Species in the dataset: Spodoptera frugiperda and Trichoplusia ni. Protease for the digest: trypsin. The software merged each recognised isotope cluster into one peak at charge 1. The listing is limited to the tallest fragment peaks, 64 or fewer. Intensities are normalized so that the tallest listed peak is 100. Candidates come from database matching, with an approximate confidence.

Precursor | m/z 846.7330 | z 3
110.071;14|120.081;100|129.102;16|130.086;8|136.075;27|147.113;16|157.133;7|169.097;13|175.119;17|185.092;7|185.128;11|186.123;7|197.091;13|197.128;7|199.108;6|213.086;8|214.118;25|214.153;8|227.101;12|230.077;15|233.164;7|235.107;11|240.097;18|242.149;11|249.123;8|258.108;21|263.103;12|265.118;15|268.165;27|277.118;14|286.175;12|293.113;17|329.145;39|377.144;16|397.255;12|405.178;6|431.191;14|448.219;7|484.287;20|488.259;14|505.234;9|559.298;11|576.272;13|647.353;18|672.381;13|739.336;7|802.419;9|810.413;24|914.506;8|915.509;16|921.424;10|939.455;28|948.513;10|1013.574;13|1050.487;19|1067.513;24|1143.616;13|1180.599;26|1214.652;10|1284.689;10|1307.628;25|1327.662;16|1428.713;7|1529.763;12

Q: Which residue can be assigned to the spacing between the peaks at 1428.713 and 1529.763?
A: With a residue mass of 101.048, threonine (T) matches the gap of 101.050.

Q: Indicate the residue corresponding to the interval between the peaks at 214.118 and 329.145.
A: It works out to 115.027, which fits aspartate (D) (residue mass 115.027).

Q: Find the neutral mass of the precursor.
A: The calculation (m/z − 1.00728) × 3 returns 2537.177 Da.

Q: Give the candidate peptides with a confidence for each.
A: VNDFFEQETTFLQEYYSHLK
Est. probability: 99%
Other candidates: -

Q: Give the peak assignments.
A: 110.071 [imm(H)], 120.081 [imm(F)], 129.102 [y1-H2O+], 130.086 [y1-NH3+], 136.075 [imm(Y)], 147.113 [y1+], 186.123 [a2+], 197.091 [b2-NH3+], 214.118 [b2+], 214.153 [int(LQ-CO)], 230.077 [int(ND)], 235.107 [int(DF-CO)], 240.097 [int(EQ-H2O)], 242.149 [int(LQ)], 249.123 [int(TF)], 258.108 [int(EQ)], 263.103 [int(DF)], 265.118 [int(EY-CO)], 277.118 [int(FE)], 293.113 [int(EY)], 329.145 [b3+], 377.144 [int(NDF)], 397.255 [y3+], 405.178 [int(FEQ)], 484.287 [y4+], 647.353 [y5+], 810.413 [y6+], 939.455 [y7+], 1050.487 [y8-NH3+], 1067.513 [y8+], 1180.599 [y9+], 1327.662 [y10+], 1428.713 [y11+], 1529.763 [y12+]

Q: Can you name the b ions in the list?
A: b2 and b3.

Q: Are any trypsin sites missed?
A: There are none.

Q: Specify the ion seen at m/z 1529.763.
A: The signal at m/z 1529.763 is annotated y12+: the last 12 residues (TTFLQEYYSHLK), charge 1+.

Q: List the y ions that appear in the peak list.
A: y1, y3, y4, y5, y6, y7, y8, y9, y10, y11 and y12.